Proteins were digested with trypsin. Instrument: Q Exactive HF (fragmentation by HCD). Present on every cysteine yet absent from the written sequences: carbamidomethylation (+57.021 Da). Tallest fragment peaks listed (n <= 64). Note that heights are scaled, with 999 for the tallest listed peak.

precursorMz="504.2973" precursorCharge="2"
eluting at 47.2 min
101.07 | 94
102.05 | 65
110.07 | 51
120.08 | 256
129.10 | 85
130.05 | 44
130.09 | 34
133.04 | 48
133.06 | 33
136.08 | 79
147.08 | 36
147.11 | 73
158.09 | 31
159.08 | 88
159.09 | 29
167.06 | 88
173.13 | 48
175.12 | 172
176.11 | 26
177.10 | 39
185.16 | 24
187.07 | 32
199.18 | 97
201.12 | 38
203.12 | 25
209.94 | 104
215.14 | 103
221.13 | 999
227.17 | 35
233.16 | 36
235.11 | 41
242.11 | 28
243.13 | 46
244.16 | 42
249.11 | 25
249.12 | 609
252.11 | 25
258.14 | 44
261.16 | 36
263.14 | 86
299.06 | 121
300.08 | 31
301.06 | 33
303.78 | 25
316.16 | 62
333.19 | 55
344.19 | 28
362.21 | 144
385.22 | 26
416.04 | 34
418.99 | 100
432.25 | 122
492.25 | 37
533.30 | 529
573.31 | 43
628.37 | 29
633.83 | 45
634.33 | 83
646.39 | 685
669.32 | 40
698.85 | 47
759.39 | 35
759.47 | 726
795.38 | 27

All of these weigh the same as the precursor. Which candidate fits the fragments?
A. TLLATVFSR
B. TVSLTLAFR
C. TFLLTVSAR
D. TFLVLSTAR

TFLLTVSAR (C). Matched fragment ions of the b and y series: 2 for A, 2 for B, 8 for C and 5 for D.

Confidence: 99%
Fragment annotation: a2+ at 221.13, y7+ at 759.47, y6+ at 646.39, b2+ at 249.12, y5+ at 533.30, imm F at 120.08, y1+ at 175.12, b3+ at 362.21, y4+ at 432.25, internal LT at 215.14, internal LL-CO at 199.18, internal SA at 159.08, y3-NH3+ at 316.16, y3+ at 333.19, internal TV-CO at 173.13, internal VSA at 258.14, internal TV at 201.12, internal FL at 261.16, internal FL-CO at 233.16, internal LL at 227.17, y1-NH3+ at 158.09, y6-H2O+ at 628.37, b3-H2O+ at 344.19